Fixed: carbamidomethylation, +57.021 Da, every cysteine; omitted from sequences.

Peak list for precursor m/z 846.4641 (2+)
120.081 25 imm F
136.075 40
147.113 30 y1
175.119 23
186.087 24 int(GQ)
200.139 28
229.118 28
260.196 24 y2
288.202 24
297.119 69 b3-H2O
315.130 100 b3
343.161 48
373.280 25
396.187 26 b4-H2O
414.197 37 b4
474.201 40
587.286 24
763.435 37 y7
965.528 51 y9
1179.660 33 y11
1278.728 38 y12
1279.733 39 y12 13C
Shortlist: {"EGQVVTLTTGEFAVLK": 0.90}
Chemical formula: C76H126N18O25
Intensity explained: 66%
Bonds covered: 7 of 15

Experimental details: Recorded for this sample: material: biological traces on historical clothing; extract: SDS-PAGE single band, trypsin digest. enzyme=trypsin. MS/MS acquired on Orbitrap Astral.